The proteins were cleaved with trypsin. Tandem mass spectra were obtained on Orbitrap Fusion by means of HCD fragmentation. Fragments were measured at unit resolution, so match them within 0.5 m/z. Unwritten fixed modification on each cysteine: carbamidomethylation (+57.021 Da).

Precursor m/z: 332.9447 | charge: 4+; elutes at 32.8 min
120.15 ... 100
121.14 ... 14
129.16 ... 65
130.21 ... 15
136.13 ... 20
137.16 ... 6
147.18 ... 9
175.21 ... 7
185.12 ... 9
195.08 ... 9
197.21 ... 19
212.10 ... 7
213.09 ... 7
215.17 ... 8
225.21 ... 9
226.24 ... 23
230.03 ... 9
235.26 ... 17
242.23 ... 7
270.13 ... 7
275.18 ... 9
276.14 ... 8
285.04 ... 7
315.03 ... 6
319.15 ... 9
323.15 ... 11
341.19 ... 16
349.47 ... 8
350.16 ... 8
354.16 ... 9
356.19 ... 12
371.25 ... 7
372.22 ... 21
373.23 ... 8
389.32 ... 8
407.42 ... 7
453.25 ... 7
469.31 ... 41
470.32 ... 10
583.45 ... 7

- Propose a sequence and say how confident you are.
    FKLELDNPPKK - firm

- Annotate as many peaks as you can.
  120.15,imm(F)
129.16,y1-H2O+
147.18,y1+
195.08,b3++ or y5+++
235.26,y4++
275.18,y2+
350.16,y6++
371.25,b3-H2O+
372.22,y3+
373.23,y3+ isotope
389.32,b3+
469.31,y4+
470.32,y4+ isotope

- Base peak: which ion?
  The peak at m/z 120.15 is assigned to imm(F), which represents the immonium ion of phenylalanine.

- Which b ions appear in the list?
  b3.